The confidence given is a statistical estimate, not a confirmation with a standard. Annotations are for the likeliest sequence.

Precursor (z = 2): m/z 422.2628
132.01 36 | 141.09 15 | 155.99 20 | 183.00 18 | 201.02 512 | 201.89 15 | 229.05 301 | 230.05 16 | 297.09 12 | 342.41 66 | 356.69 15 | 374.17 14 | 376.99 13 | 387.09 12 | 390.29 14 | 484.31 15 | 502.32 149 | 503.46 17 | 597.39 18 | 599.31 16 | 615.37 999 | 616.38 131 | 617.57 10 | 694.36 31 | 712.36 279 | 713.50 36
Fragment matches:
  132.01 y1
  374.17 y3
  502.32 y4
  615.37 y5
  229.05 b2
  599.31 b5
  712.36 b6
  694.36 b6-18
  201.02 a2
  503.46 y4 13C
  616.38 y5 13C
  713.50 b6 13C
Suggested sequence: DILKELI, medium, 65% / DLIKELI, very low, 30%

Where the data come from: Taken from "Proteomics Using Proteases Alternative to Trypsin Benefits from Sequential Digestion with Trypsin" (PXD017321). The analysed material came from Schizosaccharomyces pombe OY26. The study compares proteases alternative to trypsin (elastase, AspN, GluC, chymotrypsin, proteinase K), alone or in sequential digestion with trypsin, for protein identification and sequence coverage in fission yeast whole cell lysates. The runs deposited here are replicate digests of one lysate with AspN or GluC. Experimental condition: strain: oy26; material: whole cell lysate; extract: in-gel digest with AspN. The proteins had been digested by Asp-N. Peptides were fragmented with CID and the spectra were recorded on LTQ Orbitrap Elite. Fragment masses are of low resolution, good to about 0.5 m/z.